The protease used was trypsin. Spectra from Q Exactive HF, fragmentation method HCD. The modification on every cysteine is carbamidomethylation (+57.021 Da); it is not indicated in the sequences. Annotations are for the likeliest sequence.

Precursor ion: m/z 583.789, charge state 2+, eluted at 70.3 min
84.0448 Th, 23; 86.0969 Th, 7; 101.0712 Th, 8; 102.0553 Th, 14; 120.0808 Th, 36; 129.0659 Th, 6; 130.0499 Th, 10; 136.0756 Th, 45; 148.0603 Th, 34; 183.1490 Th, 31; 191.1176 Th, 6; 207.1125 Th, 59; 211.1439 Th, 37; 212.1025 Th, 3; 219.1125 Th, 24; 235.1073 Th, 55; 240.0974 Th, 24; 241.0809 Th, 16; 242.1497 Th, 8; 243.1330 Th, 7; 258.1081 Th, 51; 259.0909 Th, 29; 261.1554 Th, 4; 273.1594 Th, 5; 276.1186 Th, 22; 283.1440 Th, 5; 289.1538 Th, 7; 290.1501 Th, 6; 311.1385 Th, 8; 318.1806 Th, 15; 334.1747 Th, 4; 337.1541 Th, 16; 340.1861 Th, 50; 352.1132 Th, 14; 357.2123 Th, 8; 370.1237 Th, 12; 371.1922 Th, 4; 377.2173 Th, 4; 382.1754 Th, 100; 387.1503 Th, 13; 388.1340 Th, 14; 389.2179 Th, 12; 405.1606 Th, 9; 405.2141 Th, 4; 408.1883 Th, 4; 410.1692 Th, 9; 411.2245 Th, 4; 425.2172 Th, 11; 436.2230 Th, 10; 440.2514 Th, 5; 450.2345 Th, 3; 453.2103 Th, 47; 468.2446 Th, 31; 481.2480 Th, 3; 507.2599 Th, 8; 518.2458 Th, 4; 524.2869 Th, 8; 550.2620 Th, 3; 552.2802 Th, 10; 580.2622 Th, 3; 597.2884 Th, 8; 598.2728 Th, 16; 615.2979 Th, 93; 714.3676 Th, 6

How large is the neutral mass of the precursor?
That works out to 1165.563 Da: (m/z − 1.00728) × 2.

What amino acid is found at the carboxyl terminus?
Glutamate, E.

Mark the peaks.
- imm. E-H2O, 84.0448
- imm. L/I, 86.0969
- imm. Q, 101.0712
- imm. E, 102.0553
- imm. F, 120.0808
- y1-H2O+, 130.0499
- imm. Y, 136.0756
- y1+, 148.0603
- internal PL-CO, 183.1490
- internal FA-CO, 191.1176
- a2+, 207.1125
- internal PL, 211.1439
- internal FA, 219.1125
- b2+, 235.1073
- internal LE, 243.1330
- y2-H2O+, 258.1081
- y2-NH3+, 259.0909
- y2+, 276.1186
- internal YF-CO, 283.1440
- internal YF, 311.1385
- internal FAV, 318.1806
- internal PLE, 340.1861
- internal LEQ, 371.1922
- b3+, 382.1754
- y3-H2O+, 387.1503
- y3-NH3+, 388.1340
- y3+, 405.1606
- a4+, 425.2172
- b4+, 453.2103
- internal PLEQ, 468.2446
- y4+, 518.2458
- a5+, 524.2869
- b5+, 552.2802
- y5-H2O+, 597.2884
- y5-NH3+, 598.2728
- y5+, 615.2979
- y6+, 714.3676

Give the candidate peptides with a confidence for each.
AYFAVPLEQE
P(correct): 99%
Not ruled out: n/a

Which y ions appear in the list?
y1, y2, y3, y4, y5 and y6.

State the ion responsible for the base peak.
The peak at m/z 382.1754 is b3+: the first 3 residues (AYF), charge 1+.

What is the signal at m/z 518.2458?
For m/z 518.2458, the assignment is y4+: the last 4 residues (LEQE), charge 1+.

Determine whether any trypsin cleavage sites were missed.
Zero.